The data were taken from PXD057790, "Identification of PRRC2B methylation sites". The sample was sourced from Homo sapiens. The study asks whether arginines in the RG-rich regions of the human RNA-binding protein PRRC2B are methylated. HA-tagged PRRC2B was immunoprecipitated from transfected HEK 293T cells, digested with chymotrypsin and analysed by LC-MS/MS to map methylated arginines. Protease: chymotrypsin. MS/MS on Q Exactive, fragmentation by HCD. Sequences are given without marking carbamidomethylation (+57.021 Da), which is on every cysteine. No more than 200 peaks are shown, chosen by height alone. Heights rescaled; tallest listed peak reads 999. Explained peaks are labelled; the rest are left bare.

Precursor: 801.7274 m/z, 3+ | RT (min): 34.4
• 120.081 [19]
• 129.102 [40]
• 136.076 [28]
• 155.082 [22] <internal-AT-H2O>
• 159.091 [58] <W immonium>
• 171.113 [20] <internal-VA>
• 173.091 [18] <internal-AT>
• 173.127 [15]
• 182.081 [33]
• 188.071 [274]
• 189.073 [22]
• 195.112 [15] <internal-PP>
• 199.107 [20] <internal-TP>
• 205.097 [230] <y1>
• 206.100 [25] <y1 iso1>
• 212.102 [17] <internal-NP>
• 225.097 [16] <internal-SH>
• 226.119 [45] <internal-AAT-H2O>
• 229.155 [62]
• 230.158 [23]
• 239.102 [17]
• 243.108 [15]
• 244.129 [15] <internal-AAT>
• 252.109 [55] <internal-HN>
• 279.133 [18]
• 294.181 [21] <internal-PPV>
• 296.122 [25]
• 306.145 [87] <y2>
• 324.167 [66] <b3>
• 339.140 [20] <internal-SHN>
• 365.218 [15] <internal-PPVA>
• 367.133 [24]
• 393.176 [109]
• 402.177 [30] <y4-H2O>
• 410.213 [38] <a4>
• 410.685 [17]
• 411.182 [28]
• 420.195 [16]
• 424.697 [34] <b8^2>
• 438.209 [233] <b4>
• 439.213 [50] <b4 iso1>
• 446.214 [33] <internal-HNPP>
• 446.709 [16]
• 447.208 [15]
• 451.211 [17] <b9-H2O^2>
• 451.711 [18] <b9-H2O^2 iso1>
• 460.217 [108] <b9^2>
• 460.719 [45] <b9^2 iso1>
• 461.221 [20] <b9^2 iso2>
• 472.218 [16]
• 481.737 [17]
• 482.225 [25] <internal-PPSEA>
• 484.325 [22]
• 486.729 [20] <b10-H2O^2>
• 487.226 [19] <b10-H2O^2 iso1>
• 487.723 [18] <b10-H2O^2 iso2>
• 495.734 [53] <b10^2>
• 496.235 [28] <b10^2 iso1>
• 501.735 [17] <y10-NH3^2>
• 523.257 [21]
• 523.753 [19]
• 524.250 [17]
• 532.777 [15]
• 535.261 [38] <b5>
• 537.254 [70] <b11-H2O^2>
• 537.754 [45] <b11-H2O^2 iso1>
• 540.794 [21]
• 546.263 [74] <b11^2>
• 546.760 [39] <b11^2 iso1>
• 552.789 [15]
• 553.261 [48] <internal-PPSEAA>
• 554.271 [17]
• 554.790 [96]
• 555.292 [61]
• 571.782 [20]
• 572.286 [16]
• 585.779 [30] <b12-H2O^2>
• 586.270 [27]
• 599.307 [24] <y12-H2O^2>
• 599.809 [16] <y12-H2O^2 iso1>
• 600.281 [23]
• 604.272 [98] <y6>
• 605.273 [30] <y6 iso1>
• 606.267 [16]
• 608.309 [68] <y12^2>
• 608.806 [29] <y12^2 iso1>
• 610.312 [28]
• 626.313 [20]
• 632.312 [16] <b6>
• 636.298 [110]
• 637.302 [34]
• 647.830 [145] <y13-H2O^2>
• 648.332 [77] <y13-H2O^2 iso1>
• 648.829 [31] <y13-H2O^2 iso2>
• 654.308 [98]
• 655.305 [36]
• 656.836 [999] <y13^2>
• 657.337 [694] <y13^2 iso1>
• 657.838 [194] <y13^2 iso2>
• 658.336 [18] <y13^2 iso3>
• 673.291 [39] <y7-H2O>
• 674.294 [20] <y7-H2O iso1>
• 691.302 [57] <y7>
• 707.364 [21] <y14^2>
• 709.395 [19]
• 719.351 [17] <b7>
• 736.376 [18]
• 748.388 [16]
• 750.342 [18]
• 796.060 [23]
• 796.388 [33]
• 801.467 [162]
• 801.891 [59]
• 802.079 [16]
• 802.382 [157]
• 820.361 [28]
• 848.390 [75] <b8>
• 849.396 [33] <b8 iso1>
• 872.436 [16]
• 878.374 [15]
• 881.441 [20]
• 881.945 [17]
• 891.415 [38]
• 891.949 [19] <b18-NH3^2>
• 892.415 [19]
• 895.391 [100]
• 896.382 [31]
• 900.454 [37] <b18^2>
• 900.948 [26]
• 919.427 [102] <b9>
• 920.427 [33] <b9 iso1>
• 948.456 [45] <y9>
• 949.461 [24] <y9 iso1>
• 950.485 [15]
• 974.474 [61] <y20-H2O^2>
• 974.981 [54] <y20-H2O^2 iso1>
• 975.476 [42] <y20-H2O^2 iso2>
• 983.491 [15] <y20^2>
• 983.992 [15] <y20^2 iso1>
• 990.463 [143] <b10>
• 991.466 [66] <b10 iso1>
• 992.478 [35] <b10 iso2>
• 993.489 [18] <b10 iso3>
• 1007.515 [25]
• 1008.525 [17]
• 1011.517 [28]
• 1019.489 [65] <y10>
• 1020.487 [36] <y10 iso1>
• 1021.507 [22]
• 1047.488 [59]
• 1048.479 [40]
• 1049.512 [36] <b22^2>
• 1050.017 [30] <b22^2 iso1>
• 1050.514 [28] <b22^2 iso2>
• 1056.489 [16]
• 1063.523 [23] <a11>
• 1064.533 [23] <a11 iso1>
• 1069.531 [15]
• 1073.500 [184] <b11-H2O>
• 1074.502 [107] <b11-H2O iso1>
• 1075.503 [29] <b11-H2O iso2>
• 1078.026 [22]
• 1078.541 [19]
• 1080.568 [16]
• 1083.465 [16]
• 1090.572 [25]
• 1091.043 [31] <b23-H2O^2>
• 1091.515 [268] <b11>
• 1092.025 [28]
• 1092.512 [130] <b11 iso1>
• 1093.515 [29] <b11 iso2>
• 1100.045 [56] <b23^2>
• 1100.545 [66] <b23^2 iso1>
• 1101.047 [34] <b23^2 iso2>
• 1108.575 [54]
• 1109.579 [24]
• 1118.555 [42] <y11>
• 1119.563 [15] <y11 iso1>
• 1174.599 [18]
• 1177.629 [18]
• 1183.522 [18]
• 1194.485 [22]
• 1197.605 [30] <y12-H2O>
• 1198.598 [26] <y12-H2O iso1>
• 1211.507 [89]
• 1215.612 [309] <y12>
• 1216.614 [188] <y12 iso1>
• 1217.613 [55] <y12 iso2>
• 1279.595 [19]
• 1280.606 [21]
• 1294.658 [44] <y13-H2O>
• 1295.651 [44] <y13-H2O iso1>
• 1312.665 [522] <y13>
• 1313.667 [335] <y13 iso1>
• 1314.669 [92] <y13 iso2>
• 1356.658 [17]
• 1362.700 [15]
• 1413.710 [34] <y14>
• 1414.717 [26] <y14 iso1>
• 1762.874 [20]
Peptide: VSHNPPSEAATPPVARTSPSGGTW
Match probability: 0.99
Not ruled out: none
Mods: none
Monoisotopic mass: 2402.1615 Da
Bonds covered: 17 of 23